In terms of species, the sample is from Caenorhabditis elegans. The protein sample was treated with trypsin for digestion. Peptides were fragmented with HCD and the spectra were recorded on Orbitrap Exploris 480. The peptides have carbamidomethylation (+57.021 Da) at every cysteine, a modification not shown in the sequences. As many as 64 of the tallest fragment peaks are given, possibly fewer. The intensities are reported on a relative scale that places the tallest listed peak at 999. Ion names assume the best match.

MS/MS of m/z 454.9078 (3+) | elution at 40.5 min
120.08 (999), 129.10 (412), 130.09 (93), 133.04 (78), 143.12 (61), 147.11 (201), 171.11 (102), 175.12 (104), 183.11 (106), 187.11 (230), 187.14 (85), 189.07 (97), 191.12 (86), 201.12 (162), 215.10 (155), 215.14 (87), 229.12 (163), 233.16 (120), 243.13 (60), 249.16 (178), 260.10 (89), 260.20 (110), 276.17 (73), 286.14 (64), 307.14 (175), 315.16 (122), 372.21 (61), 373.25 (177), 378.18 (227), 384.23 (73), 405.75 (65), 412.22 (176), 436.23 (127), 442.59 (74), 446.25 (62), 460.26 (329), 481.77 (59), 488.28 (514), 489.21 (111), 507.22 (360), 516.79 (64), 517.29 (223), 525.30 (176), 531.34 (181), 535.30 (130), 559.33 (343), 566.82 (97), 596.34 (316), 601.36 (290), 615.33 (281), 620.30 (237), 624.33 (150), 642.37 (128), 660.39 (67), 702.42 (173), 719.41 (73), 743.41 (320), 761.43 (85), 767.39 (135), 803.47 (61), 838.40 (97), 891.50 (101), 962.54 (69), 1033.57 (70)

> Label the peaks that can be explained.
y(1) 147.11; y(2) 307.14; y(3) 378.18; y(4) 507.22; y(5) 620.30; y(7) 838.40; b(3) 315.16; b(4) 412.22; b(5) 525.30; b(6) 596.34; b(7) 743.41; b(7) 2+ 372.21; y(1)-H2O 129.10; y(1)-NH3 130.09; y(4)-H2O 489.21; b(2)-NH3 183.11; a(4) 384.23; F immonium 120.08; C(cam) immonium 133.04

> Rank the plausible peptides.
KADPIAFIEACK
Reliability: 99%

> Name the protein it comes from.
Fatty acid synthase (fasn-1, P91871), residues 1393 to 1404.

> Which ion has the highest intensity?
That peak, m/z 120.08, is F immonium: the immonium ion of phenylalanine.